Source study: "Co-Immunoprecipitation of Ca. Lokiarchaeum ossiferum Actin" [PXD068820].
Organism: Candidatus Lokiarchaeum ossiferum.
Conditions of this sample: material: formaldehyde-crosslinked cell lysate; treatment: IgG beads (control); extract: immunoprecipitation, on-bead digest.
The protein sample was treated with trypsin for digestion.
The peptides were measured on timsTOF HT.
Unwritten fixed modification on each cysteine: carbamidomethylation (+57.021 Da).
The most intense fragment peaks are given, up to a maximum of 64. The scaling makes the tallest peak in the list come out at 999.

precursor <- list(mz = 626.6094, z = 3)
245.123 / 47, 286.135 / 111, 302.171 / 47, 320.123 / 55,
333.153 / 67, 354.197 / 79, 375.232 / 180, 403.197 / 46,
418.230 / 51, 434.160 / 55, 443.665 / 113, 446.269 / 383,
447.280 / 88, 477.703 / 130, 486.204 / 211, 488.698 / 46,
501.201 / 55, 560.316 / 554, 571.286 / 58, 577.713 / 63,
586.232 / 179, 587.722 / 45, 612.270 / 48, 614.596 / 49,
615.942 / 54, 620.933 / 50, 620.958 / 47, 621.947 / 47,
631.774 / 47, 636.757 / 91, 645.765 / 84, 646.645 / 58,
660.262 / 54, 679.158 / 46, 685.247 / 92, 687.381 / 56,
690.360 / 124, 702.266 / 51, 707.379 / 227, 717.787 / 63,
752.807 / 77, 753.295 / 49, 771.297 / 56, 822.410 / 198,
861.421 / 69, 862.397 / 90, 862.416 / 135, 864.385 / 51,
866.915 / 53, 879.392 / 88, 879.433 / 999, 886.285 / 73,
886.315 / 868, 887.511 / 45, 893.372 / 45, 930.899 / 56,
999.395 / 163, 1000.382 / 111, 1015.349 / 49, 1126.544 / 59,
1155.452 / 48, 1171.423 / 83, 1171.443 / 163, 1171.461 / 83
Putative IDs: {"SNMHWDDIGDFNAISR": "99%"}
Monoisotopic mass: 1876.8162 Da
Mass error: -5.3 ppm
Explained intensity: 62%
Measured neutral mass: 1876.806 Da
Fragment annotation: y2-NH3+ = 245.123, b5-NH3++ = 320.123, int(FNA) = 333.153, y6++ = 354.197, y3+ = 375.232, y7-NH3++ = 403.197, b7++ = 443.665, y4+ = 446.269, y5+ = 560.316, b10-NH3++ = 577.713, b10++ = 586.232, precursor-NH3+++ = 620.933, y6-NH3+ = 690.360, y6+ = 707.379, b6+ = 771.297, y7+ = 822.410, y8-H2O+ = 861.421, y8-NH3+ = 862.397, y8+ = 879.433, b7+ = 886.315, b8+ = 999.395, b10+ = 1171.443